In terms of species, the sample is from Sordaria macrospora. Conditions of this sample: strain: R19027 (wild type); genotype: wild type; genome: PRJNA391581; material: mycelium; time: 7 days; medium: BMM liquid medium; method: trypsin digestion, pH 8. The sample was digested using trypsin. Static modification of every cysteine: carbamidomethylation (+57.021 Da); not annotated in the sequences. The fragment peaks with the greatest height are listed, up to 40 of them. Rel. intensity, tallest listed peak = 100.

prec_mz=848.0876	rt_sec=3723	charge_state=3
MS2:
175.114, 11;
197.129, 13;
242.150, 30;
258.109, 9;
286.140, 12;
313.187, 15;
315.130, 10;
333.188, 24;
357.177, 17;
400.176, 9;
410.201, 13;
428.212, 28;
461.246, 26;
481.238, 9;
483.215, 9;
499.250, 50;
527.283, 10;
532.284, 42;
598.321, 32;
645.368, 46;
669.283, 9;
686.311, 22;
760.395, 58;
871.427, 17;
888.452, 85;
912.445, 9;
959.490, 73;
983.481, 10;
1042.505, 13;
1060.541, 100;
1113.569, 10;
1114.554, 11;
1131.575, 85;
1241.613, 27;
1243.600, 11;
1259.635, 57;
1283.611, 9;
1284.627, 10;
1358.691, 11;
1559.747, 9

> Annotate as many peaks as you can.
1060.541 is y10, 1131.575 is y11, 888.452 is y8, 959.490 is y9, 760.395 is y7, 1259.635 is y12, 499.250 is b6, 645.368 is y6, 532.284 is y5, 598.321 is b7, 242.150 is b3, 428.212 is b5, 1241.613 is y12-H2O, 461.246 is y4, 333.188 is y3, 357.177 is int. QDL, 871.427 is y8-NH3, 313.187 is b4, 410.201 is b5-H2O, 286.140 is int. VAD, 1114.554 is y11-NH3, 1358.691 is y13, 1113.569 is y11-H2O, 315.130 is int. GEQ, 983.481 is b11, 258.109 is int. EQ, 1283.611 is b14, 912.445 is b10, 481.238 is b6-H2O

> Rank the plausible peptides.
1) AAVADAVGEQASNVQATAQDLAQSAR (0.99)